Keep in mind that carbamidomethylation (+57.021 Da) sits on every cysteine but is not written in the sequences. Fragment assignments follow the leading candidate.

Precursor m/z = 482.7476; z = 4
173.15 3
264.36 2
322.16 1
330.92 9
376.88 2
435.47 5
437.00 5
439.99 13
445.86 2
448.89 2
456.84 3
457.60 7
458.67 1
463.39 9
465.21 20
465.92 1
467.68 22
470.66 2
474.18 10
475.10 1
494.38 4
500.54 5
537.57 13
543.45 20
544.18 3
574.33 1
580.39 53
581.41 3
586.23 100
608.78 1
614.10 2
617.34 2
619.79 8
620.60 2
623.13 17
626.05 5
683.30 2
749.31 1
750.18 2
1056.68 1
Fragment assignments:
y5++: 330.92
y7++: 437.00
y9+++: 376.88
y12+++: 500.54
y13+++: 543.45
y14+++: 586.23
b2+: 173.15
b11-H2O++: 626.05
b12-H2O++: 683.30
y14-H2O+++ or y14-NH3+++: 580.39
Possible peptides:
* ATQEEIERVPDDELKR, very likely, 95%
PTMs: none
Precursor error: -1.8 ppm
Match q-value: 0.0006
Neutral mass: 1926.961 Da

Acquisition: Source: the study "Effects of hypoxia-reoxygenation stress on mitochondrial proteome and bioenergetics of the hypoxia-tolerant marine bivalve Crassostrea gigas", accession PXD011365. The sample is from Magallana gigas. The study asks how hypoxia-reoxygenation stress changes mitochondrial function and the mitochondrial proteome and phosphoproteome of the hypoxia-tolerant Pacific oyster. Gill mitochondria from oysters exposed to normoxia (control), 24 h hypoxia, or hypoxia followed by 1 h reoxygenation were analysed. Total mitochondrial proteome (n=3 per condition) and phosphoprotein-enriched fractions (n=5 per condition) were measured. Sample details: material: gill mitochondria; extract: phosphoprotein-enriched mitochondrial proteins. Peptides were generated by digestion with trypsin. Fragment tolerance: 0.5 m/z.